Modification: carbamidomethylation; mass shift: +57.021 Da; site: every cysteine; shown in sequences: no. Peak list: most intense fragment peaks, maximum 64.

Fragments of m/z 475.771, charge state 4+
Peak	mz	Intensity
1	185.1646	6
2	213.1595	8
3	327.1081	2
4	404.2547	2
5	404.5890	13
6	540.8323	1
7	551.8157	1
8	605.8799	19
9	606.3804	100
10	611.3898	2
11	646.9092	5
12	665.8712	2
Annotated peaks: 551.8157 (y10²⁺), 665.8712 (y12²⁺)
Putative IDs:
  SQRVVDLAEVTAKKWVA: low, 60%
Precursor neutral mass: 1899.055 Da

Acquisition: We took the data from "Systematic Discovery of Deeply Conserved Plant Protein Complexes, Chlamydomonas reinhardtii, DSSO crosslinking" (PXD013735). The sample was prepared from Chlamydomonas reinhardtii. Experimental condition: run type: fraction series; strain: UTEX 90; material: whole-cell native extract; treatment: DSSO crosslinking (0.5 mM, 1 hour); extract: size exclusion chromatography fraction of native extract; fraction: SEC fraction 19. The proteins underwent chymotrypsin digestion. For these measurements the instrument was Orbitrap Fusion Lumos and fragmentation was done by CID.